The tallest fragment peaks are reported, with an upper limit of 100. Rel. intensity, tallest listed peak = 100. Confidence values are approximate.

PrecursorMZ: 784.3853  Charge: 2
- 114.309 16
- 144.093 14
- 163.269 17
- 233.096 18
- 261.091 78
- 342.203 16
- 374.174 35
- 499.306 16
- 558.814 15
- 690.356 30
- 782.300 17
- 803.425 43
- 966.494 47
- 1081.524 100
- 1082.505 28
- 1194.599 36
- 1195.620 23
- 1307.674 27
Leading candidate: MELLDYLEESVAR
Est. probability: 90%
Could also be: n/a
Mods: none | Intensity explained: 69% | Order taken from the database: M1-E2, L7-R13
Marked peaks: [(1081.524, "y9"), (261.091, "b2"), (966.494, "y8"), (803.425, "y7"), (1194.599, "y10"), (374.174, "b3"), (1307.674, "y11"), (233.096, "a2"), (342.203, "LLD internal")]

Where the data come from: Sampled organism(s): Eubacterium maltosivorans. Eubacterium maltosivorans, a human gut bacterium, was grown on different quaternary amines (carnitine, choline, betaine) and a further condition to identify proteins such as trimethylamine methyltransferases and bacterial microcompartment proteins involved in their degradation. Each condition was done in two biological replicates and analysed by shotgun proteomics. Sample details: material: cells; medium: basal medium with 2.5 g/L peptone and 2.5 g/L yeast extract; time: late exponential phase. Enzyme: trypsin. Acquisition details: instrument Orbitrap Exploris 480, fragmentation HCD.